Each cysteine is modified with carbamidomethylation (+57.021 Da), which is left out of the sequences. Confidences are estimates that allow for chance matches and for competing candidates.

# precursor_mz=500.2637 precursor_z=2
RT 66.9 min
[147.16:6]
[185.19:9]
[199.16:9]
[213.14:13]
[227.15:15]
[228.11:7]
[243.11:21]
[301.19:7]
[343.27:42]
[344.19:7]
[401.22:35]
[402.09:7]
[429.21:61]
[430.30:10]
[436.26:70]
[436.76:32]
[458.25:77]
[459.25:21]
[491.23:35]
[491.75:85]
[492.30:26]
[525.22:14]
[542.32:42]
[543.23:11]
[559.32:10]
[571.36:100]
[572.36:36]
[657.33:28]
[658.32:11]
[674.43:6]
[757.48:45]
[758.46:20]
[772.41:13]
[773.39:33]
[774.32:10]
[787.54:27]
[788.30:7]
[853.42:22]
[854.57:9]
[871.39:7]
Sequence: GANWIDPVK (99%)
Protein's organism: Prymnesium parvum
Ions assigned: 147.16 [y(1)], 343.27 [y(3)], 458.25 [y(4)], 571.36 [y(5)], 757.48 [y(6)], 871.39 [y(7)], 436.26 [y(7)++], 243.11 [b(3)], 429.21 [b(4)], 542.32 [b(5)], 657.33 [b(6)], 853.42 [b(8)], 525.22 [b(5)-NH3], 491.75 [precursor-H2O++], 430.30 [b(4) M+1], 459.25 [y(4) M+1], 543.23 [b(5) M+1], 572.36 [y(5) M+1], 658.32 [b(6) M+1], 758.46 [y(6) M+1], 854.57 [b(8) M+1]

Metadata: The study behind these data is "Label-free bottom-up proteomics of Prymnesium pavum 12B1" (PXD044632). The sample was sourced from Prymnesium parvum. The sample: strain: 12B1; material: lyophilized cell pellet; extract: tryptic peptides (urea/SDS lysate). Protein cleavage by trypsin. Setup: Orbitrap Fusion, CID. Fragment masses are of low resolution, good to about 0.5 m/z.